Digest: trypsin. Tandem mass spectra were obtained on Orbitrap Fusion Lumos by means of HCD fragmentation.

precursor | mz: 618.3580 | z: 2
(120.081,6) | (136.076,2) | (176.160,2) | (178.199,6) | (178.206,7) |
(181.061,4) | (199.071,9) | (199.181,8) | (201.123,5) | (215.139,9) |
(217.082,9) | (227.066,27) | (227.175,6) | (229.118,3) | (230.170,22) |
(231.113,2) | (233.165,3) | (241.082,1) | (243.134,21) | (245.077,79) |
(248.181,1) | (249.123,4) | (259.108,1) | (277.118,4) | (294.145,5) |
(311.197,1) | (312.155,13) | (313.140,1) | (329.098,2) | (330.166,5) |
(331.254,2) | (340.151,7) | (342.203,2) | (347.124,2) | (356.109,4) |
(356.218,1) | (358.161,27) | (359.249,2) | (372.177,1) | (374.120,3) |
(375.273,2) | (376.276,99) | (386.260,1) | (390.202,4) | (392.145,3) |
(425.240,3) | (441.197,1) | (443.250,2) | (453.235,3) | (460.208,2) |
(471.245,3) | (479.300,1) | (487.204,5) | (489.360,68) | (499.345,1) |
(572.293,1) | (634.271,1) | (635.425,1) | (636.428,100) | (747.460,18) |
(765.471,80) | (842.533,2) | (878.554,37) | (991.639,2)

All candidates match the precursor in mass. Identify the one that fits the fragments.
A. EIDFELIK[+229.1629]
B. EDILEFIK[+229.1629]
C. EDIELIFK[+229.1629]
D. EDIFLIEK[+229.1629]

B, i.e. EDILEFIK[+229.1629]. Matching the b and y ions to the spectrum gives 6 for A, 9 for B, 7 for C and 5 for D.

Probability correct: 99%
Peak labels:
m/z 120.081: imm(F)
m/z 199.181: int(IL-CO)
m/z 201.123: int(DI-CO)
m/z 215.139: int(LE-CO)
m/z 217.082: a2+
m/z 227.066: b2-H2O+
m/z 227.175: int(IL)
m/z 229.118: int(DI)
m/z 230.170: cleaved tag
m/z 243.134: int(LE)
m/z 245.077: b2+
m/z 249.123: int(EF-CO)
m/z 259.108: int(EF-H2O)
m/z 277.118: int(EF)
m/z 330.166: a3+
m/z 340.151: b3-H2O+
m/z 342.203: int(DIL)
m/z 356.218: int(ILE)
m/z 358.161: b3+
m/z 359.249: y1-NH3+
m/z 376.276: y1+
m/z 390.202: int(LEF)
m/z 443.250: a4+
m/z 453.235: b4-H2O+
m/z 471.245: b4+
m/z 489.360: y2+
m/z 636.428: y3+
m/z 747.460: y4-H2O+
m/z 765.471: y4+
m/z 878.554: y5+
m/z 991.639: y6+